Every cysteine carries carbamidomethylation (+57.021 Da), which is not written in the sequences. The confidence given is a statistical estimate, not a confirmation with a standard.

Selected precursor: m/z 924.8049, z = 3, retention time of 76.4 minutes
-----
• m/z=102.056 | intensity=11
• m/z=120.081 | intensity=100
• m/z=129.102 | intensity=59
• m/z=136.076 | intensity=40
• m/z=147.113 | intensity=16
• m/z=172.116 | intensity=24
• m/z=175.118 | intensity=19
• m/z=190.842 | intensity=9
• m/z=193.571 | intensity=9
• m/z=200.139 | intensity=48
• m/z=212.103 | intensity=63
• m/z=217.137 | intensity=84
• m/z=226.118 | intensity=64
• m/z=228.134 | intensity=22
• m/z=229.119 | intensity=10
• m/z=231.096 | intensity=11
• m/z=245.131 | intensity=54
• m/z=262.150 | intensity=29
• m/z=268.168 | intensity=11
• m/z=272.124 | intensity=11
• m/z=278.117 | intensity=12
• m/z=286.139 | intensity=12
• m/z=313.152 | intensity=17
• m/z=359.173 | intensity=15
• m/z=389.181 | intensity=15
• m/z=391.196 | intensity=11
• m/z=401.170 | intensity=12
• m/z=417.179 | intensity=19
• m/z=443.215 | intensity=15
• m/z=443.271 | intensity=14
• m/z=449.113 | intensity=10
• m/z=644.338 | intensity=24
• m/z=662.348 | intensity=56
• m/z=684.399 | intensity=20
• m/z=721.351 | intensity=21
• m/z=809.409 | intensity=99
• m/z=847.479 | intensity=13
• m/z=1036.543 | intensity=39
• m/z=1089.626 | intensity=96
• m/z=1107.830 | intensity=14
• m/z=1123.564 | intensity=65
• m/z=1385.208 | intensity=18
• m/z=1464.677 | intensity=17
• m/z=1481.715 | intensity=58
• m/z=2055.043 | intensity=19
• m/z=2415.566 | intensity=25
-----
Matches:
  SDKNYIITENLPNFSNLFGTIESR, probability 0.90
Chemical formula: C123H190N32O41
Calculated monoisotopic mass: 2771.3766 Da
Explained intensity: 51%
Bond coverage: 9 of 23
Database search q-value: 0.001
Order not shown by the fragments: S1-I6, I7-L11, P12-F14, N16-L17, G19-I21
Identified fragments:
* 175.12 = y1
* 262.15 = y2
* 391.20 = y3
* 662.35 = y6
* 809.41 = y7
* 1036.54 = y9
* 1123.56 = y10
* 1481.72 = y13
* 721.35 = b6
* 644.34 = y6-H2O
* 313.15 = b3-H2O
* 200.14 = internal NL-CO
* 212.10 = internal PN
* 228.13 = internal NL
* 231.10 = internal TE
* 102.06 = immonium E
* 120.08 = immonium F
* 136.08 = immonium Y

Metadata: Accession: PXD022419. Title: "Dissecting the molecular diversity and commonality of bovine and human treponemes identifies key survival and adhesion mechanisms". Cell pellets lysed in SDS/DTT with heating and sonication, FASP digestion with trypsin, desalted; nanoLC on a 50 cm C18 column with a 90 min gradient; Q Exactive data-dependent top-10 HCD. Sample details: material: cell pellet. Peptides were produced with trypsin as the protease. The spectra were recorded on Q Exactive.